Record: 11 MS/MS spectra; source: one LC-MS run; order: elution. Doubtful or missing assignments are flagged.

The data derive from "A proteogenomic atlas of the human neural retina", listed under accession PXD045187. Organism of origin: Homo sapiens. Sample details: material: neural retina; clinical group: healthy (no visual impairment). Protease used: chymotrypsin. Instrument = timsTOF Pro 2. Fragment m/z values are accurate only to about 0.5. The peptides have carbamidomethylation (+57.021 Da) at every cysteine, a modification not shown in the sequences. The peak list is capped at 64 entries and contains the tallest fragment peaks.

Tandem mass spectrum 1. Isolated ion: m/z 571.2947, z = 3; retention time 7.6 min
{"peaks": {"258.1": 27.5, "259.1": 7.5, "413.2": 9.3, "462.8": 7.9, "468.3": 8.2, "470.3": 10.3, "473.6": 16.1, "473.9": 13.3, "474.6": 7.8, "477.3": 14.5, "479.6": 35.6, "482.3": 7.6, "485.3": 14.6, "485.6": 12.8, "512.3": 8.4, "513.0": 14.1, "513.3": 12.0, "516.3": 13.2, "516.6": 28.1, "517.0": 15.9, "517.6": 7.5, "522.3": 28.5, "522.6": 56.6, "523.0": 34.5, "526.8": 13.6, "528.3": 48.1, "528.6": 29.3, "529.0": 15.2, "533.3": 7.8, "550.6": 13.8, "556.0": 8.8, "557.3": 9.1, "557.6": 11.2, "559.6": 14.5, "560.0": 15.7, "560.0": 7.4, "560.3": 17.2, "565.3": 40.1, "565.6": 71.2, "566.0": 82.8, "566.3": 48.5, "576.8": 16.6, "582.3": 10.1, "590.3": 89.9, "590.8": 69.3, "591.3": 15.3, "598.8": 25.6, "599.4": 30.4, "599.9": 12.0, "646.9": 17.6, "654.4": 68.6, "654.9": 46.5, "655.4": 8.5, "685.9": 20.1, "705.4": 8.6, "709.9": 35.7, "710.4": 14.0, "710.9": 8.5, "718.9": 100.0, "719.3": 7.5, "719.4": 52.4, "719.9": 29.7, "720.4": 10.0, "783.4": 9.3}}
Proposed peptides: no confident match

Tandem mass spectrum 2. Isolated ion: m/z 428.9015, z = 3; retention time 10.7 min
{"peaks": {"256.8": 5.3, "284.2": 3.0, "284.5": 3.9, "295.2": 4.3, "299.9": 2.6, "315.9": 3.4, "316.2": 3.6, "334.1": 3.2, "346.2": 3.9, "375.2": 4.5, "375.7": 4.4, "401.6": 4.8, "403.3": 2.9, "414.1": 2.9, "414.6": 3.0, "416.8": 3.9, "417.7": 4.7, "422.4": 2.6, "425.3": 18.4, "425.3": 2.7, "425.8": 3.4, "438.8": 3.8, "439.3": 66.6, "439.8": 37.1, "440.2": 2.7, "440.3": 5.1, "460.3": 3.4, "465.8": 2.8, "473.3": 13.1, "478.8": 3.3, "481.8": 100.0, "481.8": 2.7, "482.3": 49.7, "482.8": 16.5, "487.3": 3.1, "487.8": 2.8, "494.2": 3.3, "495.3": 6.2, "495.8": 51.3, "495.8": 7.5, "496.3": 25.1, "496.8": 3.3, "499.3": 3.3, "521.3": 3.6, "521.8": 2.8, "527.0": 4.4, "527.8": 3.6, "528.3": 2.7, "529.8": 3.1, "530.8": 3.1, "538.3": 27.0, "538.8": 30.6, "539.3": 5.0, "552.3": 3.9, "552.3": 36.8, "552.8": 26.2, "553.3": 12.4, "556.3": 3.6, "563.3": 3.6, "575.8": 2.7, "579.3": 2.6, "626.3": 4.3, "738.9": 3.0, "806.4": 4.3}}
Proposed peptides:
1) RHGGRQGQIIY, 90%
Chemical formula: C55H89N21O15
Identified fragments:
y2	295.2
y7++ or b8++	439.3
b9++	495.8
b10++	552.3

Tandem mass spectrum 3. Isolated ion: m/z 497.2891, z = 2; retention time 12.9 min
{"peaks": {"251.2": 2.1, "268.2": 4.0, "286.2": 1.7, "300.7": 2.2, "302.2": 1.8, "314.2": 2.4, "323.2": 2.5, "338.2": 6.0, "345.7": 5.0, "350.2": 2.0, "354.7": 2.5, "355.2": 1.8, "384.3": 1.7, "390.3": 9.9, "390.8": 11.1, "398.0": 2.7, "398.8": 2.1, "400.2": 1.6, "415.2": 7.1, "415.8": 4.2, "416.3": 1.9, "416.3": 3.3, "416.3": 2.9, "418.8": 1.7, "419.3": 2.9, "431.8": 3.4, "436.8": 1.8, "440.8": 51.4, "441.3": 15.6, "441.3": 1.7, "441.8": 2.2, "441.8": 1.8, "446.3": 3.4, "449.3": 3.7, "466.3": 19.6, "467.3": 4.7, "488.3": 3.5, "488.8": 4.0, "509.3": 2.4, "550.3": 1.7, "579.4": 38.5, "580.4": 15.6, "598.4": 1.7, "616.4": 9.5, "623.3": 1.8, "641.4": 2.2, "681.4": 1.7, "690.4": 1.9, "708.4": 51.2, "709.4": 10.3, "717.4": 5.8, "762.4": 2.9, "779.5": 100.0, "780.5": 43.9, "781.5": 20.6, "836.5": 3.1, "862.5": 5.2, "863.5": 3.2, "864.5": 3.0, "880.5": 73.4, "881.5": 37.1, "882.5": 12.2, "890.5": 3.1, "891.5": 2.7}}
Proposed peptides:
1) ITAEIKRY, 95%
Chemical formula: C45H76N12O13
Identified fragments:
b3-H2O	268.2
y2	338.2
y5++	354.7
y6++	390.3
b4	415.2
y7++	440.8
y3-NH3	449.3
y3	466.3
y3 13C	467.3
precursor-H2O++	488.3
y4	579.4
y4 13C	580.4
y5	708.4
y5 13C	709.4
y6-NH3	762.4
y6	779.5
y6 13C	780.5
y7-H2O	862.5
y7	880.5
y7 13C	881.5

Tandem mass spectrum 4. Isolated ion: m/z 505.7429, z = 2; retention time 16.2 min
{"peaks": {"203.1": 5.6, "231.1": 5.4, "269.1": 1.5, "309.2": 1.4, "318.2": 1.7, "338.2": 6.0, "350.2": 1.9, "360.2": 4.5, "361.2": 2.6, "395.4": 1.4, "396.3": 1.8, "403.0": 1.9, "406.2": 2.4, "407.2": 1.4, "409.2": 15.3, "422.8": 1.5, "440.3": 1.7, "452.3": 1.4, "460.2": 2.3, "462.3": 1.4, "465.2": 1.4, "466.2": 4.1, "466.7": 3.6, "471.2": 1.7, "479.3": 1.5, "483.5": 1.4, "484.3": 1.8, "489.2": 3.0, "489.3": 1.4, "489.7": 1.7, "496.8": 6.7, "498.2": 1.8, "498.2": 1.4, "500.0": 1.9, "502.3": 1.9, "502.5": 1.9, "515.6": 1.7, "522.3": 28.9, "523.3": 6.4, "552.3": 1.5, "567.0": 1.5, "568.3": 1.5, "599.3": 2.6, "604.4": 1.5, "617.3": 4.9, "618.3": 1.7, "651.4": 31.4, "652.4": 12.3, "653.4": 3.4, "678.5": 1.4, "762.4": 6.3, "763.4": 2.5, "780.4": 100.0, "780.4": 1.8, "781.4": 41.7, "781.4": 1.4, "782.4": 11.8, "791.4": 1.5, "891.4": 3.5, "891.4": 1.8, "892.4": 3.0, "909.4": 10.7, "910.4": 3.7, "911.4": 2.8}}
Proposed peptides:
1) TEEELARY, 98%
Chemical formula: C43H67N11O17
Identified fragments:
a2	203.1
b2	231.1
y2	338.2
b3	360.2
y3	409.2
b4	489.2
precursor-H2O++	496.8
y4	522.3
y4 13C	523.3
y5	651.4
y5 13C	652.4
y6-H2O	762.4
y6	780.4
y7-H2O	891.4
y7	909.4
y7 13C	910.4

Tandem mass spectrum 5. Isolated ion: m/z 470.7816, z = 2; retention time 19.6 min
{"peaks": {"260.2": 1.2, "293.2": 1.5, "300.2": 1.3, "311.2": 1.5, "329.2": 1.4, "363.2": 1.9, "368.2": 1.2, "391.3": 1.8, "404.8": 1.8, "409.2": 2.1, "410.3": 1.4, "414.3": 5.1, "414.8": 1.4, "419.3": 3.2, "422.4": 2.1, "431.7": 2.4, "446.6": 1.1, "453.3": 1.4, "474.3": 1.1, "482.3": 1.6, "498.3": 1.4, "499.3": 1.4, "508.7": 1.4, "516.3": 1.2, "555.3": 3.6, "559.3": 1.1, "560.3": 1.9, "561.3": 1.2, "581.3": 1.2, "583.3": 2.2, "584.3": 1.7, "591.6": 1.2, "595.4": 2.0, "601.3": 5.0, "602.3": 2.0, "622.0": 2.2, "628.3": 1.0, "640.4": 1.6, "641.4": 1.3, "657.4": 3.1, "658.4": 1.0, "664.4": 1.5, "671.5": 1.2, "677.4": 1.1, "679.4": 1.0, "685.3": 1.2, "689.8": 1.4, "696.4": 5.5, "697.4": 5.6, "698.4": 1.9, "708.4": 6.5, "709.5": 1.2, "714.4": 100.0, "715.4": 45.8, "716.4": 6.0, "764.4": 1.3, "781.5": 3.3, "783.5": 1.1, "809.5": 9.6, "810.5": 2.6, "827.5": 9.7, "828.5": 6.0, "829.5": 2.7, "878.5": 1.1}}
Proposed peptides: no confident match

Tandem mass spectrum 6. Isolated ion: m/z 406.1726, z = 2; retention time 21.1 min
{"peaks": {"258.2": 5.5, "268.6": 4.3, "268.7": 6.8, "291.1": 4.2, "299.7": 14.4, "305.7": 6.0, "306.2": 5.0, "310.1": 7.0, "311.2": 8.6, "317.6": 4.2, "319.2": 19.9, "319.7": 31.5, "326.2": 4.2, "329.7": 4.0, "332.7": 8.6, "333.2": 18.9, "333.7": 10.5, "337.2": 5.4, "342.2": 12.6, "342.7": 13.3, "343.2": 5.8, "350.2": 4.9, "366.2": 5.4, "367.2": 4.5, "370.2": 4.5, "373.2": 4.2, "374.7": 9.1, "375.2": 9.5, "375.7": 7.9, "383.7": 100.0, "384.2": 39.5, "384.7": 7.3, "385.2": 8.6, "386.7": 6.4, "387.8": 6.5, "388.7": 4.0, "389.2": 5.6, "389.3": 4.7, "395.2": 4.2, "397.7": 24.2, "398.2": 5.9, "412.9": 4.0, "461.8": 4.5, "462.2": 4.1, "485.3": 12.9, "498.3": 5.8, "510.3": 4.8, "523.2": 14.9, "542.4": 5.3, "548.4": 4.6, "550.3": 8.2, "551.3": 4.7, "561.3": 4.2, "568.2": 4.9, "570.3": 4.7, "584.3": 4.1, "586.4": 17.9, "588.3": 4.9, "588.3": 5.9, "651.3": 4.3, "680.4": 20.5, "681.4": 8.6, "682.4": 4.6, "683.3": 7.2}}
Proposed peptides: no reliable match

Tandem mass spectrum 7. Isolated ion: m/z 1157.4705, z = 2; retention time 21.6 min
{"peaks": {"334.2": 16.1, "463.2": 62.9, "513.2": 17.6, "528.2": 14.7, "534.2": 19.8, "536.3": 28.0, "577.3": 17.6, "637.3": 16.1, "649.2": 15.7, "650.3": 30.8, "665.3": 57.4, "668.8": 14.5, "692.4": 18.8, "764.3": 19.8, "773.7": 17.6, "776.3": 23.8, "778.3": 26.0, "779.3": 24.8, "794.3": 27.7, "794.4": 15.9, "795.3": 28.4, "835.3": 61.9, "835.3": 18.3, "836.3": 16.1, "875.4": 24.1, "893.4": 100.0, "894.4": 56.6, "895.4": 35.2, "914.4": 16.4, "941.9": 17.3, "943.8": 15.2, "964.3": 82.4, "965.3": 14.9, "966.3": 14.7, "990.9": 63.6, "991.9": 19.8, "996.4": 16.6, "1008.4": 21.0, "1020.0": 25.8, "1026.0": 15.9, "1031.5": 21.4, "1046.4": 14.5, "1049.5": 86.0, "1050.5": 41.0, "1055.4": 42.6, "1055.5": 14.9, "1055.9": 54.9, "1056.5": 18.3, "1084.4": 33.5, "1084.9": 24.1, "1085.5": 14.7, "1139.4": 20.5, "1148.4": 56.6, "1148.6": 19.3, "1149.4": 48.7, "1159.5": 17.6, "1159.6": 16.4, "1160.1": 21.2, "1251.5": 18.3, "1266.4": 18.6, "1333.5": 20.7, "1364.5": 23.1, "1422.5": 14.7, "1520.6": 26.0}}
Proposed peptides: unknown

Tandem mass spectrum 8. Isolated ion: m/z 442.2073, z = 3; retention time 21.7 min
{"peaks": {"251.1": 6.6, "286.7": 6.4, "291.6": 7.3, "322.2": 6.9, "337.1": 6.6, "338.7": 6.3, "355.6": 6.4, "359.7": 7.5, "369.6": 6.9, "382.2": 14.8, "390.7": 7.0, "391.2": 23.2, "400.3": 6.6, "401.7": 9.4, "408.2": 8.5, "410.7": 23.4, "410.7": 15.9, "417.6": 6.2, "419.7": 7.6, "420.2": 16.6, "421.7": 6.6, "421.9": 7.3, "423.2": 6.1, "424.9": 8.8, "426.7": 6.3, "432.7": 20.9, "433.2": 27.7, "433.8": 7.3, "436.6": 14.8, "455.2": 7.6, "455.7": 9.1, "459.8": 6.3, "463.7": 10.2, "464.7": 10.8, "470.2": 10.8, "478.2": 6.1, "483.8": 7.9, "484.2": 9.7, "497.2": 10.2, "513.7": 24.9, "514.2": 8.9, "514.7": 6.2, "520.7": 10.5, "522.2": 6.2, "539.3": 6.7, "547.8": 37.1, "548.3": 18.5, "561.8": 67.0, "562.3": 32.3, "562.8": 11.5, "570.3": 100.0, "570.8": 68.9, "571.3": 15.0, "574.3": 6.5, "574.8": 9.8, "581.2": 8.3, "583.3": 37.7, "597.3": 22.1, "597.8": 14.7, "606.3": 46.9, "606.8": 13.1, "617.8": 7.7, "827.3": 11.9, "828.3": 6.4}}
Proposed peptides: no reliable match

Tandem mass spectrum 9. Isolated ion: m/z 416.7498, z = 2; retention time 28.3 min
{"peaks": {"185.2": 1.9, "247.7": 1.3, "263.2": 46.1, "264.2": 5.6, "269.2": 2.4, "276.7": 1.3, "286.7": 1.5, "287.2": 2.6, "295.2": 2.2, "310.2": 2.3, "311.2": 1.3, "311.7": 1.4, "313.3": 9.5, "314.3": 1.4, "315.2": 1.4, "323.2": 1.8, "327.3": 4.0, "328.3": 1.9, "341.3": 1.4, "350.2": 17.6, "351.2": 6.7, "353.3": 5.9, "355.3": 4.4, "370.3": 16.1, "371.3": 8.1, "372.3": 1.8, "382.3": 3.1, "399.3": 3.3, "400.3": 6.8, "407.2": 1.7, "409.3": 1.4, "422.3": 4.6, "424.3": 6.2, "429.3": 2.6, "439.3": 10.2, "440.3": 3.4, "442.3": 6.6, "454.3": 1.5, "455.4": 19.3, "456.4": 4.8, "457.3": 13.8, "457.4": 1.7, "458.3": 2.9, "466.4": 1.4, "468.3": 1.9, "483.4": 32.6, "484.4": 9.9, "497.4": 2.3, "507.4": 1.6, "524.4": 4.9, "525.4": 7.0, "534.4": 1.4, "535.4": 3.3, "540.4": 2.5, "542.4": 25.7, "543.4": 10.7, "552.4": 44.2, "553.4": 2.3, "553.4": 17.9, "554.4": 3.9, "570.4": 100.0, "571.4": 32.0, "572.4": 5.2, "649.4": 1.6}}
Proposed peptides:
1) KALGISPF, 85%
Chemical formula: C40H65N9O10
Identified fragments:
y2	263.2
b3-H2O	295.2
b3	313.3
y3	350.2
b4-NH3	353.3
b4	370.3
a5	455.4
b5	483.4
b5 13C	484.4
a6	542.4
b6-H2O	552.4
b6	570.4
b6 13C	571.4

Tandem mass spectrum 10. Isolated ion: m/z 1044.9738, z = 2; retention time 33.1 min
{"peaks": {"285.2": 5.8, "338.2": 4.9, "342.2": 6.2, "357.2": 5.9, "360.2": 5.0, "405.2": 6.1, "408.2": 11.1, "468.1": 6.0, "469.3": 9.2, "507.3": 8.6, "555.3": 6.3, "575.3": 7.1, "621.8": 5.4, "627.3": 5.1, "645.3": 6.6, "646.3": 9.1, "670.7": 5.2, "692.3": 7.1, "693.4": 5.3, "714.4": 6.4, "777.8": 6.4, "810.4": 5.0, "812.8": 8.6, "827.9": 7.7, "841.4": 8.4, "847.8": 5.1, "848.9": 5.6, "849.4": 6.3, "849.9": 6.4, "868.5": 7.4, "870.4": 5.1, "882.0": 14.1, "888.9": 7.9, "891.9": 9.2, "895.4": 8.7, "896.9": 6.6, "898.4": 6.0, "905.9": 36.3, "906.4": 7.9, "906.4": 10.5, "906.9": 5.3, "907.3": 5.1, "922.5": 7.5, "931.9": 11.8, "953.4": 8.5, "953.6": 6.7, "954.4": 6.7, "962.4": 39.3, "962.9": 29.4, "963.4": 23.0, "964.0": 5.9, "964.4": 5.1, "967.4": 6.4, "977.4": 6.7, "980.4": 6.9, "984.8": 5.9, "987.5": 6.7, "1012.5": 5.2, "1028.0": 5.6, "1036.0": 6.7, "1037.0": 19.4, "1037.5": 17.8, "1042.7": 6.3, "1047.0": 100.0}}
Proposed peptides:
1) LNSTAGTSGGAYDHSYVELF, 85%
Chemical formula: C92H133N23O33
Identified fragments:
y3	408.2
b5-H2O	469.3
y4	507.3
b7-H2O	627.3
b7	645.3
b8-H2O	714.4
b17++	841.4
b18++	905.9
b19++	962.4
precursor-NH3++	1037.0

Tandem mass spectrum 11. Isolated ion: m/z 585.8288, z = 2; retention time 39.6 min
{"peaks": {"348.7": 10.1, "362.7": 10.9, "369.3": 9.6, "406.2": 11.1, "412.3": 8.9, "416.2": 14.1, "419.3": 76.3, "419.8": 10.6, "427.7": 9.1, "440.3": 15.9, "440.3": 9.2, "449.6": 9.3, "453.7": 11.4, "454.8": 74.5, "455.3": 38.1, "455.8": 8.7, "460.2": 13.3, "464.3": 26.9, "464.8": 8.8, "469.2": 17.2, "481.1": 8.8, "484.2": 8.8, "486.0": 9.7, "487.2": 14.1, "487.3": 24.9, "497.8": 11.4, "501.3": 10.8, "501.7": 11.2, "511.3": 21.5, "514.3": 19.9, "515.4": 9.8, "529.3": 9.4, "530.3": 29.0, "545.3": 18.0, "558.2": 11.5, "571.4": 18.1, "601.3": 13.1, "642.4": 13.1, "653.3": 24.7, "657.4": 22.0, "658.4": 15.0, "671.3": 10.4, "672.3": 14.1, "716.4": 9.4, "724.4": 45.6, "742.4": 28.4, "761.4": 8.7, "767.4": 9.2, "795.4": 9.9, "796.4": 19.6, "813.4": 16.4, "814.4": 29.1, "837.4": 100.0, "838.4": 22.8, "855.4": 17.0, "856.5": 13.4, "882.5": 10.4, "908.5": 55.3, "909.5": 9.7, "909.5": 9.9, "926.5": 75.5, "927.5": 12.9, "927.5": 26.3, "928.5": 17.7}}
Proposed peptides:
1) IAAICAGPTALL, 95%
Chemical formula: C52H91N13O15S
Identified fragments:
b4	369.3
a5	501.3
b5-H2O	511.3
y5	514.3
b5	529.3
y6	571.4
y7	642.4
b7	657.4
b9-H2O	837.4
b9-H2O 13C	838.4
b9	855.4
b10-H2O	908.5
b10-H2O 13C	909.5
b10	926.5
b10 13C	927.5